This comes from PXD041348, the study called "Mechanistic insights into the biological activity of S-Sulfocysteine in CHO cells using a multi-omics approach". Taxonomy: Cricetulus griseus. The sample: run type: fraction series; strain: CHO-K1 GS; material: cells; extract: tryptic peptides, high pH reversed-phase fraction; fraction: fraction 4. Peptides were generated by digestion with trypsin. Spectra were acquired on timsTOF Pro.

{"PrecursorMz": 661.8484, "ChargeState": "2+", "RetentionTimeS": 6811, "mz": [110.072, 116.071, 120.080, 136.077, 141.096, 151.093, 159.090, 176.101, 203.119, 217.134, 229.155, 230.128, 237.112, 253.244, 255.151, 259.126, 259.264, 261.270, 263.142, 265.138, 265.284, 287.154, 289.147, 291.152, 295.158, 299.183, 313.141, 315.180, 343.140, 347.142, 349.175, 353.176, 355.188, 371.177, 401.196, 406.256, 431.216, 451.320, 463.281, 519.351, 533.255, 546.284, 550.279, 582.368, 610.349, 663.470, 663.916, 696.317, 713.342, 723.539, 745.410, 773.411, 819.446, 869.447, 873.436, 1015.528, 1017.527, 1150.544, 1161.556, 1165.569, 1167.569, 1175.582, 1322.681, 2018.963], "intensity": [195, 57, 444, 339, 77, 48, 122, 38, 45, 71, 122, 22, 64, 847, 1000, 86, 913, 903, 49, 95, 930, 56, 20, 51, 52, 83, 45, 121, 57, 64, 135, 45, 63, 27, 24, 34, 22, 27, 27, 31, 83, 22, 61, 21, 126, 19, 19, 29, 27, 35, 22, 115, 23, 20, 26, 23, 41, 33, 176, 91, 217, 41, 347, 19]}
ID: (tmtpro)-GTFYPFMR
Reliability: toss-up, 60%
Alternative assignments: none
Neutral mass: 1321.682 Da
Assignments: y4 at 550.279; y5 at 713.342; b2 at 463.281; b3 at 610.349; b4 at 773.411; b6 at 1017.527; y4-NH3 at 533.255; y5-NH3 at 696.317; prec at 1322.681; imm. F at 120.080; imm. Y at 136.077